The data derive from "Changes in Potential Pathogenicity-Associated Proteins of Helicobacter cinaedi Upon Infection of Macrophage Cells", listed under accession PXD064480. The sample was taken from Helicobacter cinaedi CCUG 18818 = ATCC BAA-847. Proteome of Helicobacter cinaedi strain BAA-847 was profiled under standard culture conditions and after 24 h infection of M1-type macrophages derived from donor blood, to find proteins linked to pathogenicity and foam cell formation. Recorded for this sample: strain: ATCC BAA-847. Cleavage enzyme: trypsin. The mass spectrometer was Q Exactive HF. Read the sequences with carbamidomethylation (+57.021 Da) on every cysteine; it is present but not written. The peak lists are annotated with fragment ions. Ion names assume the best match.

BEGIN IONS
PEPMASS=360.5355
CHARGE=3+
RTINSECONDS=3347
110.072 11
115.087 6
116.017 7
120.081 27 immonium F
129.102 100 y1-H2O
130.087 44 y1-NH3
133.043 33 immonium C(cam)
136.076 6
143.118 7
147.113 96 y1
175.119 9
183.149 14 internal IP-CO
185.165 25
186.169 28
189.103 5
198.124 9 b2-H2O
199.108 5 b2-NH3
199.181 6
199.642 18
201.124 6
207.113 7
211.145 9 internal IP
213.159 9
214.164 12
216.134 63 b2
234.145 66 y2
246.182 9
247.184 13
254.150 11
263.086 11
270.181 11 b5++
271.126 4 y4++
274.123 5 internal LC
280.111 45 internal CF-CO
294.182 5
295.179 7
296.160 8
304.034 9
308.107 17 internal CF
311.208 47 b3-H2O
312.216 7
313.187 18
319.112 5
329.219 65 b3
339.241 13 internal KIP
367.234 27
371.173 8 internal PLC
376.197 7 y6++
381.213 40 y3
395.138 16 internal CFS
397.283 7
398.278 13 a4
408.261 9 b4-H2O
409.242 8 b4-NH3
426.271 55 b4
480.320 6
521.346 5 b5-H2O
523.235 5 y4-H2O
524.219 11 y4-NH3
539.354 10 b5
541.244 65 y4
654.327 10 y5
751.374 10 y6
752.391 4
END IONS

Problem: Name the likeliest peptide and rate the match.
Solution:
  SKIPLCFSK (prob. 0.99)

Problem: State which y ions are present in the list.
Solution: y1, y2, y3, y4, y5 and y6.

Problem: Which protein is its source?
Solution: Uncharacterized protein (HCBAA847_1551, A0AAI8MNJ4), residues 658 to 666.